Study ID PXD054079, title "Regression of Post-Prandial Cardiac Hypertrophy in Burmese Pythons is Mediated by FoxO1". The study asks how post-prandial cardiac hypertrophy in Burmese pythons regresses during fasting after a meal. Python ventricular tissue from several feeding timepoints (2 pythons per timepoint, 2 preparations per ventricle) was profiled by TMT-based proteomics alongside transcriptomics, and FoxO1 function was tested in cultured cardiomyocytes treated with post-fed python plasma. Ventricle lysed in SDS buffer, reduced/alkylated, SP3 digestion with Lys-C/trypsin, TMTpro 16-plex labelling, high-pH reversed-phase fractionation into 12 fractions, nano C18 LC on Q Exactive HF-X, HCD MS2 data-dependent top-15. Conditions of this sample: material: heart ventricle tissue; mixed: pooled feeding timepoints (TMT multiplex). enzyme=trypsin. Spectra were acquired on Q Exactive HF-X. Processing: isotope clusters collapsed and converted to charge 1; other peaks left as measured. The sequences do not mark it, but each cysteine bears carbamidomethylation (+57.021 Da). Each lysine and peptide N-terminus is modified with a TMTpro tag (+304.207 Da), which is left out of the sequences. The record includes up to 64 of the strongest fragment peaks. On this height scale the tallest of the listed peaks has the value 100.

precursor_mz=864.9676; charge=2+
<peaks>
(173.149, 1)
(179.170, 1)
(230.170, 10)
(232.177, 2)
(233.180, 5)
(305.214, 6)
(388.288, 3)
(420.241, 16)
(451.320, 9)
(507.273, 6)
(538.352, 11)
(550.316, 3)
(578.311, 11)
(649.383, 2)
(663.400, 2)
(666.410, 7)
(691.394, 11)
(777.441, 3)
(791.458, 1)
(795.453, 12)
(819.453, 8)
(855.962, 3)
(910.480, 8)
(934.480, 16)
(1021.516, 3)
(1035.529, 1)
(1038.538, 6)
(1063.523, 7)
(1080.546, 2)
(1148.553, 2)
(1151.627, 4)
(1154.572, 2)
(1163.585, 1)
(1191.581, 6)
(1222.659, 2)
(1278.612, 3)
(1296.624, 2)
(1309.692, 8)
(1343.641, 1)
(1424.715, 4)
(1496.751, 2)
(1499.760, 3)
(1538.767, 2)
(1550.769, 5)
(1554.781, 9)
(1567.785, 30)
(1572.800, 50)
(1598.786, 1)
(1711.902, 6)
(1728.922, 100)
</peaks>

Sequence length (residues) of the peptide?
Number of residues: 10.

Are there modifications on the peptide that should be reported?
Modifications to report: none.

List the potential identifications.
DSALQDEQSK
Probability: 99%

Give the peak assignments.
451.320 is y1, 538.352 is y2, 666.410 is y3, 795.453 is y4, 910.480 is y5, 1038.538 is y6, 1151.627 is y7, 1222.659 is y8, 1309.692 is y9, 420.241 is b1, 507.273 is b2, 578.311 is b3, 691.394 is b4, 819.453 is b5, 934.480 is b6, 1063.523 is b7, 1191.581 is b8, 1278.612 is b9, 649.383 is y3-NH3, 777.441 is y4-H2O, 1021.516 is y6-NH3, 550.316 is a3, 663.400 is a4, 791.458 is a5, 1035.529 is a7, 1163.585 is a8, 855.962 is precursor-H2O(2+), 1728.922 is precursor, 305.214 is intact tag

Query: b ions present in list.
b1, b2, b3, b4, b5, b6, b7, b8 and b9.

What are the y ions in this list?
y1, y2, y3, y4, y5, y6, y7, y8 and y9.

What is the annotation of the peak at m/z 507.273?
The peak at m/z 507.273 is b2: the first 2 residues (DS), charge 1+.

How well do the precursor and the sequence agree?
The mass error is +1.1 ppm, as the calculated m/z is 864.9666.